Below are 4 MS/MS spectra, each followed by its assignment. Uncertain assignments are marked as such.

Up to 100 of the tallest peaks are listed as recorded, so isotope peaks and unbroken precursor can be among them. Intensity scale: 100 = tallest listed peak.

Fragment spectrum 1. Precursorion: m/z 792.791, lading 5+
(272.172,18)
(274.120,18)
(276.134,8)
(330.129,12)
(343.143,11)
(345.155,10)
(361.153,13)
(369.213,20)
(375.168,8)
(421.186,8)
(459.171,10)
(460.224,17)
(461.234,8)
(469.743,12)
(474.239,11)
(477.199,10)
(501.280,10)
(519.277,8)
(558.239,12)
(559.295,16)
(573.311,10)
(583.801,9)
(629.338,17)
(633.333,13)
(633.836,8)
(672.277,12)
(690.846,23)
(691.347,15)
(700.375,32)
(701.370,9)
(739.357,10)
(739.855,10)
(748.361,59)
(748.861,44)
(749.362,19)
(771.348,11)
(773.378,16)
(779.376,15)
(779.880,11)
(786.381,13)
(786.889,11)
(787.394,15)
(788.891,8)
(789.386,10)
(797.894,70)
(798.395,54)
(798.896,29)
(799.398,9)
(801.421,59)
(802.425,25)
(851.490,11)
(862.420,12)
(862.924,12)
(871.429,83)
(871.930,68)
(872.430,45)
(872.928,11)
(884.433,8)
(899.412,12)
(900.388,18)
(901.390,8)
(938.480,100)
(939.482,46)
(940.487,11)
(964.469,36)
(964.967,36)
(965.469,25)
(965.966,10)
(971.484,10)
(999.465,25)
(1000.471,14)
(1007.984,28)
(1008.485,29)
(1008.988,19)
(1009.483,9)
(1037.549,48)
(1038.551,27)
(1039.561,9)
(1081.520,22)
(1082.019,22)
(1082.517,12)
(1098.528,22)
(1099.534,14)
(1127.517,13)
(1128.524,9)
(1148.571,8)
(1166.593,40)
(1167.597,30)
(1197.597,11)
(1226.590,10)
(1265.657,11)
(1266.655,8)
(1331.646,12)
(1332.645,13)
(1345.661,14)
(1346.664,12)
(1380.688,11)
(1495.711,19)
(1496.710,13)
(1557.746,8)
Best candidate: VTC[Propionamide]VVVDISKDDPEVQFSWFVDDVEVHTAQTQPR
Estimated probability: 70%
What each peak is:
- 272.172: y2
- 274.120: internal C[Propionamide]V
- 276.134: internal QF
- 330.129: internal VDD
- 375.168: b3
- 421.186: internal FSW
- 459.171: internal DDVE
- 461.234: y8-NH3^2
- 469.743: y8^2
- 474.239: b4
- 477.199: internal FVDD
- 501.280: y4
- 519.277: y9^2
- 573.311: b5
- 583.801: y10^2
- 629.338: y5
- 633.333: y11^2
- 633.836: y11^2 iso1
- 690.846: y12^2
- 691.347: y12^2 iso1
- 700.375: y6
- 739.357: y13-H2O^2
- 739.855: y13-H2O^2 iso1
- 748.361: y13^2
- 748.861: y13^2 iso1
- 749.362: y13^2 iso2
- 786.381: b14^2
- 786.889: b14^2 iso1
- 787.394: b7
- 788.891: y14-H2O^2
- 789.386: parent-NH3^5
- 797.894: y14^2
- 798.395: y14^2 iso1
- 798.896: y14^2 iso2
- 799.398: y14^2 iso3
- 801.421: y7
- 802.425: y7 iso1
- 862.420: y15-H2O^2
- 862.924: y15-H2O^2 iso1
- 871.429: y15^2
- 871.930: y15^2 iso1
- 872.430: y15^2 iso2
- 872.928: y15^2 iso3
- 938.480: y8
- 939.482: y8 iso1
- 940.487: y8 iso2
- 964.469: y16^2
- 964.967: y16^2 iso1
- 965.469: y16^2 iso2
- 965.966: y16^2 iso3
- 999.465: y17-NH3^2
- 1007.984: y17^2
- 1008.485: y17^2 iso1
- 1008.988: y17^2 iso2
- 1009.483: y17^2 iso3
- 1037.549: y9
- 1038.551: y9 iso1
- 1039.561: y9 iso2
- 1081.520: y18^2
- 1082.019: y18^2 iso1
- 1082.517: y18^2 iso2
- 1148.571: y10-H2O
- 1166.593: y10
- 1167.597: y10 iso1
- 1265.657: y11
- 1266.655: y11 iso1
- 1345.661: b12
- 1346.664: b12 iso1
- 1380.688: y12
- 1495.711: y13
- 1496.710: y13 iso1

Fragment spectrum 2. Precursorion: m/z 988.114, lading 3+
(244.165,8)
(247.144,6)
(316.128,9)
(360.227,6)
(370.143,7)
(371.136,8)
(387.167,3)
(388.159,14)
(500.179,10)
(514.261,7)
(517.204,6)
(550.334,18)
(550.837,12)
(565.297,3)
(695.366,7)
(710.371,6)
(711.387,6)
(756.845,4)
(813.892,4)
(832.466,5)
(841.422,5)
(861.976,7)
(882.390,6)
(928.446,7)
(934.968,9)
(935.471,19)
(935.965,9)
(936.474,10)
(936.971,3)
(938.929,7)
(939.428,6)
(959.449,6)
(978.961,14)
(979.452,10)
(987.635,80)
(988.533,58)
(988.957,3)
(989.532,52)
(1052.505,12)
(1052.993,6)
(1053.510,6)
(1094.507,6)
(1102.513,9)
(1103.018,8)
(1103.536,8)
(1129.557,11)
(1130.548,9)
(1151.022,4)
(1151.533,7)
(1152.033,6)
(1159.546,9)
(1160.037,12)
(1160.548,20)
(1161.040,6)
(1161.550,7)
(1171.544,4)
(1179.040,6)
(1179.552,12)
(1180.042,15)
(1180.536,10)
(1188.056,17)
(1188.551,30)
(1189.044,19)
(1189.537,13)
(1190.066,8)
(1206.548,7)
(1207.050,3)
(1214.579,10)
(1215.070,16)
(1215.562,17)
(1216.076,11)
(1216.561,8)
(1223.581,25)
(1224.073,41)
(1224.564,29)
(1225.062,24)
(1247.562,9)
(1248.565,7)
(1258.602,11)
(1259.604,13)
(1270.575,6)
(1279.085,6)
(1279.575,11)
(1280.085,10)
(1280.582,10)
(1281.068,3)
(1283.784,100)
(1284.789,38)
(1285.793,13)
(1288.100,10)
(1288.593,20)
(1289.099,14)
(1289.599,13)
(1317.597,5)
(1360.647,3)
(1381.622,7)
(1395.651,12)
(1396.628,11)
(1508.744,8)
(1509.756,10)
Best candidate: SNWEAGNTFTC[Carbamidomethyl]SVLHEGLHNH[Carbamidomethyl]HTEK
Estimated probability: 80%
Competing matches: SNWEAGNTFTC[Carbamidomethyl]SVLHEGLHNHH[Carbamidomethyl]TEK 5%
What each peak is for the first candidate:
- 371.136: b3-NH3
- 387.167: internal WEA
- 388.159: b3
- 500.179: b4-NH3
- 514.261: y4
- 517.204: b4
- 959.449: y7
- 1102.513: y18^2
- 1103.018: y18^2 iso1
- 1129.557: y9
- 1151.022: y19-NH3^2
- 1151.533: y19-NH3^2 iso1
- 1152.033: y19-NH3^2 iso2
- 1159.546: y19^2
- 1179.040: y20-H2O^2
- 1179.552: y20-NH3^2
- 1188.056: y20^2
- 1188.551: y20^2 iso1
- 1189.044: y20^2 iso2
- 1189.537: y20^2 iso3
- 1214.579: y21-H2O^2
- 1223.581: y21^2
- 1224.073: y21^2 iso1
- 1224.564: y21^2 iso2
- 1225.062: y21^2 iso3
- 1258.602: y10
- 1259.604: y10 iso1
- 1279.085: y22-H2O^2
- 1279.575: y22-NH3^2
- 1280.085: y22-NH3^2 iso1
- 1280.582: y22-NH3^2 iso2
- 1288.100: y22^2
- 1288.593: y22^2 iso1
- 1289.099: y22^2 iso2
- 1289.599: y22^2 iso3
- 1395.651: y11
- 1508.744: y12
- 1509.756: y12 iso1

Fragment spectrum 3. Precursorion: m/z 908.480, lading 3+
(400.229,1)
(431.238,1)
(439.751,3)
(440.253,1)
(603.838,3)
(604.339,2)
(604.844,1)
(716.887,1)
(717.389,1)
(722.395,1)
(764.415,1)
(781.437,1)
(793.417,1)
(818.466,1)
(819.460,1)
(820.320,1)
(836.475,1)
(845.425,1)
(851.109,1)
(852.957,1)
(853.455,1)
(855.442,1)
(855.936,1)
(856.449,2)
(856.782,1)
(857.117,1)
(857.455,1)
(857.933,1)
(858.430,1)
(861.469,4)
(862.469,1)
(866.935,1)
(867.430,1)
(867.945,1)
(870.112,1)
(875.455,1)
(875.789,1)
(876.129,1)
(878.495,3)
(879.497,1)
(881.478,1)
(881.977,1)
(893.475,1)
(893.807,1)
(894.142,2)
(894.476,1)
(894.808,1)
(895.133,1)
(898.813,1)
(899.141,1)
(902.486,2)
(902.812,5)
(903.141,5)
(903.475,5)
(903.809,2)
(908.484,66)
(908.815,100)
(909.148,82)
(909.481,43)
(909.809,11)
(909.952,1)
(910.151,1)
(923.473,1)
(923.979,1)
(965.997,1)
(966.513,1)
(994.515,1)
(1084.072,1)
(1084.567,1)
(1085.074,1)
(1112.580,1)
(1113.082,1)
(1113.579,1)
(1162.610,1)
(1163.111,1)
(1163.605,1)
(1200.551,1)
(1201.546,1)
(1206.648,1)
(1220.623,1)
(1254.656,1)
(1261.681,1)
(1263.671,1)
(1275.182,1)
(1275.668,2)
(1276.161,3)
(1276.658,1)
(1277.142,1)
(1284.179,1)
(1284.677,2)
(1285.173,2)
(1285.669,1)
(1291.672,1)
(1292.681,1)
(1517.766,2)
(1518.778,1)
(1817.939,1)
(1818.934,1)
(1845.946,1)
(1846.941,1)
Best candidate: VPASQPRPESK[Glutaryl]PESQIPPQRPQR
Estimated probability: 40%
What each peak is:
- 400.229: y3
- 431.238: y7-NH3^2
- 439.751: y7^2
- 440.253: y7^2 iso1
- 603.838: y10^2
- 604.339: y10^2 iso1
- 604.844: y10^2 iso2
- 716.887: y12^2
- 717.389: y12^2 iso1
- 764.415: y6-NH3
- 781.437: y6
- 857.933: b15-H2O^2
- 858.430: b15-NH3^2
- 861.469: y7-NH3
- 862.469: y7-NH3 iso1
- 866.935: b15^2
- 867.430: b15^2 iso1
- 875.455: y22^3
- 875.789: y22^3 iso1
- 876.129: y22^3 iso2
- 878.495: y7
- 879.497: y7 iso1
- 881.478: y14^2
- 881.977: y14^2 iso1
- 902.486: parent-H2O^3
- 902.812: parent-NH3^3
- 903.141: parent-NH3^3 iso1
- 903.475: parent-NH3^3 iso2
- 903.809: parent-NH3^3 iso3
- 908.484: parent^3
- 908.815: parent^3 iso1
- 909.148: parent^3 iso2
- 909.481: parent^3 iso3
- 923.473: b16^2
- 923.979: b16^2 iso1
- 994.515: y16^2
- 1112.580: y18-NH3^2
- 1113.082: y18-NH3^2 iso1
- 1113.579: y18-NH3^2 iso2
- 1162.610: b20^2
- 1163.111: b20^2 iso1
- 1163.605: b20^2 iso2
- 1263.671: a11
- 1275.182: b22^2
- 1291.672: b11
- 1292.681: b11 iso1
- 1517.766: b13
- 1518.778: b13 iso1
- 1817.939: a16
- 1818.934: a16 iso1
- 1845.946: b16
- 1846.941: b16 iso1

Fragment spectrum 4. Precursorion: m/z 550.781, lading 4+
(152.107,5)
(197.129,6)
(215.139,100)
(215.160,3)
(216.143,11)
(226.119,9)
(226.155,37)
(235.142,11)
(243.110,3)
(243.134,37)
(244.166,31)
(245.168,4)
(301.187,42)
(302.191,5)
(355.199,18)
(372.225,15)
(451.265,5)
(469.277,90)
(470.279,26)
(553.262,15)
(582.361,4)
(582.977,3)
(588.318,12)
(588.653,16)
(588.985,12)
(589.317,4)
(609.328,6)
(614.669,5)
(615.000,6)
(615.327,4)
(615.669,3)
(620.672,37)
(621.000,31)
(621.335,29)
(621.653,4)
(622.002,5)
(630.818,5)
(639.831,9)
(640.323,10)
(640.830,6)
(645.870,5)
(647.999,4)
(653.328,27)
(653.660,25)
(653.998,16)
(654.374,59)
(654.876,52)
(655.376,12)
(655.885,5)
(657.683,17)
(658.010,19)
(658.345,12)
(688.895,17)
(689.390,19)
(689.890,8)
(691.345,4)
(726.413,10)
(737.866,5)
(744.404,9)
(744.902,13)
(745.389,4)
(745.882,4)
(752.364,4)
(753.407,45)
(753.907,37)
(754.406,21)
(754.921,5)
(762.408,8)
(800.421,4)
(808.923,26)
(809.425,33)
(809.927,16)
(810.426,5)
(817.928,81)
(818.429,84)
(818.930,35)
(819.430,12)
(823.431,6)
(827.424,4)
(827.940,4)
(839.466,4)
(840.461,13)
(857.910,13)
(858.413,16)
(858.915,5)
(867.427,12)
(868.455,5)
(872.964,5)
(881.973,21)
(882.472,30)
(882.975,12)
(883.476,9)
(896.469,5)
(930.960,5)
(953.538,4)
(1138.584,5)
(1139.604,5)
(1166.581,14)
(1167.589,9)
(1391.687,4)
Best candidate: LEPKEES[Phospho]PTRINGSIPAGPK
Estimated probability: 98%
What each peak is:
- 215.139: a2
- 216.143: a2 iso1
- 226.119: internal PAG
- 226.155: y2-H2O
- 235.142: y5^2
- 243.134: b2
- 244.166: y2
- 245.168: y2 iso1
- 301.187: y3
- 302.191: y3 iso1
- 355.199: y4-NH3
- 372.225: y4
- 469.277: y5
- 470.279: y5 iso1
- 582.361: y6
- 653.328: y18^3
- 653.660: y18^3 iso1
- 653.998: y18^3 iso2
- 654.374: y13^2
- 654.876: y13^2 iso1
- 655.376: y13^2 iso2
- 726.413: y8
- 737.866: y14^2
- 753.407: y15-H3PO4^2
- 753.907: y15-H3PO4^2 iso1
- 754.406: y15-H3PO4^2 iso2
- 817.928: y16-H3PO4^2
- 818.429: y16-H3PO4^2 iso1
- 818.930: y16-H3PO4^2 iso2
- 819.430: y16-H3PO4^2 iso3
- 823.431: y9-NH3
- 840.461: y9
- 857.910: b15-NH3^2
- 858.413: b15-NH3^2 iso1
- 858.915: b15-NH3^2 iso2
- 881.973: y17-H3PO4^2
- 882.472: y17-H3PO4^2 iso1
- 882.975: y17-H3PO4^2 iso2
- 883.476: y17-H3PO4^2 iso3
- 930.960: y17^2
- 953.538: y10

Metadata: The biological material was derived from Homo sapiens. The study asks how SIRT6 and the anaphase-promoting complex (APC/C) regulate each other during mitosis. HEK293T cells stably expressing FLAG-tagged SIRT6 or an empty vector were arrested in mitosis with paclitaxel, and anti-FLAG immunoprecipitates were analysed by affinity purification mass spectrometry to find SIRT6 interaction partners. Sample details: strain: HEK293T; material: cells; treatment: paclitaxel (mitotic arrest); time: mitosis; medium: DMEM with 10% fetal bovine serum; extract: anti-FLAG immunoprecipitation, in-gel digest. The proteins underwent trypsin digestion. The measurements used Q Exactive HF as the mass spectrometer and HCD for fragmentation.